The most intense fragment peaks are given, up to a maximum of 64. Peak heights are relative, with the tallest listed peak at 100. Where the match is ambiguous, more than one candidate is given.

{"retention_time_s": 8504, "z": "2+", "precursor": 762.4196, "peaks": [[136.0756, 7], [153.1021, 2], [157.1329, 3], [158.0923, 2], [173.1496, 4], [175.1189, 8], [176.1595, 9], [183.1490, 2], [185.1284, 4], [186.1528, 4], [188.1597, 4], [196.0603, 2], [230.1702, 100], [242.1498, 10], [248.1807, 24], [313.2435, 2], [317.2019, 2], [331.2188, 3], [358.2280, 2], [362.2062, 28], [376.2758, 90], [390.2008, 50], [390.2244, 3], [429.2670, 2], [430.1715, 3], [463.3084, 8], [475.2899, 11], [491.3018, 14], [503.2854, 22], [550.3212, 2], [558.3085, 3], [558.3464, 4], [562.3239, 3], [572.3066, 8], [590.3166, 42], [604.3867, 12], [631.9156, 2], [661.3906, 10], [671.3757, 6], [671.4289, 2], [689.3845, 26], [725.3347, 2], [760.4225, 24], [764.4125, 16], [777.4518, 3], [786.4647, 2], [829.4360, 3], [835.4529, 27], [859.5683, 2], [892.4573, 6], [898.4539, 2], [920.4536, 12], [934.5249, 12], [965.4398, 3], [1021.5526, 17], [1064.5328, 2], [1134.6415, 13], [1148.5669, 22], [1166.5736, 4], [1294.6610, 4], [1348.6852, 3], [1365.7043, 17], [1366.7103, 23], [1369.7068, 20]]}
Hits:
1. (tmt)-C(cam)LSVAC(cam)LDK(tmt) 99%
Modifications: a TMT 6/10/11-plex tag on the N-terminus, carbamidomethylation on C1, carbamidomethylation on C6 and a TMT 6/10/11-plex tag on K9
Monoisotopic mass: 1522.8253 Da
Precursor error: -0.4 ppm
Share of listed intensity explained: 73%
Cleavages seen: 8 of 8
Protein match: Heat shock factor protein 1 (HSF1, Q00613)
Position in protein: 373-381
Species: Homo sapiens
Precursor neutral mass: 1522.825 Da
Matched peaks: 230.17: intact tag | 362.21: a1 | 376.28: y1 | 390.20: b1 | 475.29: a2 | 491.30: y2 | 503.29: b2 | 562.32: a3 | 572.31: b3-H2O | 590.32: b3 | 604.39: y3 | 661.39: a4 | 671.38: b4-H2O | 689.38: b4 | 760.42: b5 | 764.41: y4 | 835.45: y5 | 892.46: a6 | 920.45: b6 | 934.52: y6 | 1021.55: y7 | 1134.64: y8 | 1148.57: b8

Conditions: This one is from Homo sapiens. Conditions of this sample: material: lung tissue; clinical group: never-smoker lung adenocarcinoma without EGFR or ALK alteration; extract: tryptic peptides, high-pH reversed-phase fraction, global proteome; fraction: 8. Protein digestion was performed with trypsin. Fragmentation by HCD; spectra measured on Q Exactive.